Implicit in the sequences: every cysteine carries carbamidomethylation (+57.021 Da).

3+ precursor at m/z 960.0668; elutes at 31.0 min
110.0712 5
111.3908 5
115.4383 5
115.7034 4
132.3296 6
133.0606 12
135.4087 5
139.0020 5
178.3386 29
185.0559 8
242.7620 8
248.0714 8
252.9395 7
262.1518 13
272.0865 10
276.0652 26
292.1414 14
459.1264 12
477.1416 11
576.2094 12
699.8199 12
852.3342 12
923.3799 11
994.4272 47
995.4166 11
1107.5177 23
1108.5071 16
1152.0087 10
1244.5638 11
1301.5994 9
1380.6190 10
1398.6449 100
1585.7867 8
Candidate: DCSNVSVCNNCGLPGHIAAECTAESR - good, 90%
Mass error: -3.9 ppm; Explained intensity: 72%; Backbone bonds with an ion: 11 of 25; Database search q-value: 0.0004; Neutral mass: 2877.179 Da
Ions assigned:
1398.6449 → y13
994.4272 → y9
276.0652 → b2
1107.5177 → y10
1108.5071 → y20^2
292.1414 → int PGH
262.1518 → y2
576.2094 → b5
459.1264 → b4-18
699.8199 → y13^2
477.1416 → b4
1244.5638 → y11
923.3799 → y8
1380.6190 → y13-18
1152.0087 → y21^2
1301.5994 → y12
248.0714 → a2
110.0712 → imm H

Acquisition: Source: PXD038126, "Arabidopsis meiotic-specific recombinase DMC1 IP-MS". This sample is of Arabidopsis thaliana origin. Conditions of this sample: treatment: anti-FLAG immunoprecipitation. Cleavage enzyme: trypsin. Which instrument and fragmentation? Orbitrap Fusion Lumos and HCD.